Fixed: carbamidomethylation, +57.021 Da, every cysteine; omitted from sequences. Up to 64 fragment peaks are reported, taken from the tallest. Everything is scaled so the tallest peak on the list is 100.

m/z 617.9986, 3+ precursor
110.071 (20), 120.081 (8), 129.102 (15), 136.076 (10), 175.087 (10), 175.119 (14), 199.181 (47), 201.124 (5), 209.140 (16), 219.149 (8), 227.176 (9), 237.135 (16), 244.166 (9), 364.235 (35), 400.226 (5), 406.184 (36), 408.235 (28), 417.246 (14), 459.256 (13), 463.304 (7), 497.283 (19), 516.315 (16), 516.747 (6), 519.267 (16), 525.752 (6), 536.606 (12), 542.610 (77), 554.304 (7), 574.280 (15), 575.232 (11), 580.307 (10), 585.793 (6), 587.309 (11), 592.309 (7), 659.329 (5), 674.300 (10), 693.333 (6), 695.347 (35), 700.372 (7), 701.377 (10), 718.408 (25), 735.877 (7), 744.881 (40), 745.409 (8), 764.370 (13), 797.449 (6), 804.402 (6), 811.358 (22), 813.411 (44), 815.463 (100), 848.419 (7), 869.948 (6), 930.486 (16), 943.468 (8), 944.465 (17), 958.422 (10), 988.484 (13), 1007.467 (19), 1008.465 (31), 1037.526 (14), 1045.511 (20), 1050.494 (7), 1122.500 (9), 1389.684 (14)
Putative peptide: IIHVSEKDDPTTVIER
Confidence: 0.99
Precursor error: +0.1 ppm | Backbone bonds with an ion: 12 of 15 | Residues whose order the peaks leave open: S5-E6, I14-E15
What each peak is:
110.071 20 imm. H
120.081 8 none
129.102 15 none
136.076 10 none
175.087 10 none
175.119 14 y1
199.181 47 a2
201.124 5 int(TV)
209.140 16 int(HV-CO)
219.149 8 none
227.176 9 b2
237.135 16 int(HV)
244.166 9 none
364.235 35 b3
400.226 5 none
406.184 36 none
408.235 28 y7^2
417.246 14 y3
459.256 13 none
463.304 7 b4
497.283 19 none
516.315 16 y4
516.747 6 none
519.267 16 b9^2
525.752 6 none
536.606 12 none
542.610 77 y14^3
554.304 7 none
574.280 15 none
575.232 11 none
580.307 10 y15^3
585.793 6 none
587.309 11 y10^2
592.309 7 none
659.329 5 none
674.300 10 none
693.333 6 none
695.347 35 y12^2
700.372 7 none
701.377 10 y6-NH3
718.408 25 y6
735.877 7 y13-H2O^2
744.881 40 y13^2
745.409 8 none
764.370 13 none
797.449 6 y7-H2O
804.402 6 y14-H2O^2
811.358 22 none
813.411 44 y14^2
815.463 100 y7
848.419 7 none
869.948 6 y15^2
930.486 16 y8
943.468 8 none
944.465 17 none
958.422 10 none
988.484 13 none
1007.467 19 none
1008.465 31 none
1037.526 14 b9
1045.511 20 y9
1050.494 7 none
1122.500 9 none
1389.684 14 y12

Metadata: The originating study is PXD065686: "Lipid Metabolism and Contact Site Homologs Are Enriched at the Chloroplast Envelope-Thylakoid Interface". This sample is of Lathyrus oleraceus origin. Experimental condition: material: chloroplast membrane fraction; extract: sucrose gradient membrane fraction, in-gel tryptic digest. Cleaved with trypsin. What were the spectra measured on? Orbitrap Eclipse.